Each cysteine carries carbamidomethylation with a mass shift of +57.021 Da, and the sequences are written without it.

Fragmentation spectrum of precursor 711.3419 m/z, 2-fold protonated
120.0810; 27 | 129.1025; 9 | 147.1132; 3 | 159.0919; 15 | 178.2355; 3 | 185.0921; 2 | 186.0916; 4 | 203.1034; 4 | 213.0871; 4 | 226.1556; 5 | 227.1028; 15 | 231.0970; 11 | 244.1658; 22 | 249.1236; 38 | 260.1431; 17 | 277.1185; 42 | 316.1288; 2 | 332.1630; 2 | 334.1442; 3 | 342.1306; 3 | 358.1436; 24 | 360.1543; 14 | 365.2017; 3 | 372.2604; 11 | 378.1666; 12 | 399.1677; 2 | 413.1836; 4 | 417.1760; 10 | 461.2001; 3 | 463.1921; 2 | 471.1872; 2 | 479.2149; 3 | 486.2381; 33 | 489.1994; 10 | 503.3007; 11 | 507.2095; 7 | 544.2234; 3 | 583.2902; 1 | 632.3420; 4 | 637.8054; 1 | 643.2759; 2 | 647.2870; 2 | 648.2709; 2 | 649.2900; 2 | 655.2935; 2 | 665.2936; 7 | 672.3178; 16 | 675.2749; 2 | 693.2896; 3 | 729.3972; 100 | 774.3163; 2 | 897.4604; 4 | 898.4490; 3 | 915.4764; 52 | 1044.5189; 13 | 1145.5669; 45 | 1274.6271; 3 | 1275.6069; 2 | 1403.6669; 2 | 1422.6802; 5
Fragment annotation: 147.1132 [y1], 244.1658 [y2], 372.2604 [y3], 503.3007 [y4], 632.3420 [y5], 729.3972 [y6], 365.2017 [y6++], 915.4764 [y7], 1044.5189 [y8], 1145.5669 [y9], 637.8054 [y10++], 277.1185 [b2], 378.1666 [b3], 507.2095 [b4], 693.2896 [b5], 129.1025 [y1-H2O], 226.1556 [y2-H2O], 897.4604 [y7-H2O], 898.4490 [y7-NH3], 360.1543 [b3-H2O], 489.1994 [b4-H2O], 675.2749 [b5-H2O], 249.1236 [a2], 479.2149 [a4], 665.2936 [a5], 203.1034 [int(ET-CO)], 213.0871 [int(ET-H2O)], 227.1028 [int(PE)], 231.0970 [int(ET)], 260.1431 [int(MK)], 316.1288 [int(EW)], 358.1436 [int(PEM)], 399.1677 [int(TEW-H2O)], 413.1836 [int(EWP)], 417.1760 [int(TEW)], 486.2381 [int(PEMK)], 544.2234 [int(WPEM)], 583.2902 [int(PEMKP)], 120.0810 [immonium F], 159.0919 [immonium W]
Likeliest peptide: FETEWPEMKPK - 99%
Calculated mass: 1420.6697 Da
Explained intensity: 90%
Bond coverage: 10 of 10
Protein: glutathione transferase (LOC113497263, A0A7E5VWQ0)
Measured neutral mass: 1420.669 Da
Termini: one end was not made by the enzyme
Order not shown by the fragments: none

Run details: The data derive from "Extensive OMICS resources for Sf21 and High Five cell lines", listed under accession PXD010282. Species in the dataset: Spodoptera frugiperda and Trichoplusia ni. Sample conditions: strain: High Five; material: cells; extract: tryptic peptides, high pH reversed-phase prefractionated; method: MaxQuant Andromeda peak list, HCD FTMS. The sample was digested using trypsin. Fragments with a clear isotope pattern were recalculated as singly charged ions.